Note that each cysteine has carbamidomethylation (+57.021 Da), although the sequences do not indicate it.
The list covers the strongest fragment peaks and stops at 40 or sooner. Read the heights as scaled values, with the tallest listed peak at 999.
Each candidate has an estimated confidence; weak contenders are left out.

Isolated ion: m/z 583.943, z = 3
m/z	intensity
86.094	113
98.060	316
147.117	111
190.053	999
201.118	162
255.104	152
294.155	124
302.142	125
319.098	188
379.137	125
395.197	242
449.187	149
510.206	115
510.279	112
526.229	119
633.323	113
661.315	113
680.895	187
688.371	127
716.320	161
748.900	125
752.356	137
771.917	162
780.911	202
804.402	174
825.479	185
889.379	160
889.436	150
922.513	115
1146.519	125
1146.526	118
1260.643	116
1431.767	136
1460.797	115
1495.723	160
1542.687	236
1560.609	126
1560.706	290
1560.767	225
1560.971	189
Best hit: [Acetyl]-M[Oxidation]EATLEQHLEDTM[Oxidation]K
Probability: 0.99
Other contenders: n/a
Calculated monoisotopic mass: 1748.7597 Da
Explained intensity: 46%
Bonds covered: 9 of 13
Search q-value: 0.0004
Measured neutral mass: 1748.807 Da
Order taken from the database: A3-L5, E6-Q7, L9-E10
Matched peaks: {"147.12": "y1", "294.16": "y2", "395.20": "y3", "510.21": "y4", "752.36": "y6", "889.44": "y7", "1146.52": "y9", "716.32": "y12++", "1560.71": "y13", "190.05": "b1", "319.10": "b2", "1542.69": "y13-H2O", "255.10": "b2-CH4SO", "302.14": "internal EAT", "86.09": "imm L/I"}

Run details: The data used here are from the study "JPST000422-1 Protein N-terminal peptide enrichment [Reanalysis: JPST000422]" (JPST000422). Development of CHAMP, a method enriching protein N-terminal peptides by TrypN digestion followed by strong cation exchange chromatography without chemical derivatization. These runs are gradient SCX fractions of TrypN-digested HEK293T cell lysate peptides, each analysed by nanoLC-MS/MS to map where N-terminal and internal peptides elute. HEK293T lysate in PTS buffer, TrypN digestion, SDB StageTip desalting; SCX HPLC (BioIEX) KCl gradient at pH 2.6, 1-min fractions; C18 nanoLC-MS/MS on Orbitrap Fusion Lumos, HCD top10. Sample details: run type: fraction series; organism: Homo sapiens; strain: HEK293T; material: cells; extract: TrypN digest, SCX salt gradient fractionation; fraction: SCX fraction 16. Proteolysis: trypsin. MS used: Orbitrap Fusion Lumos.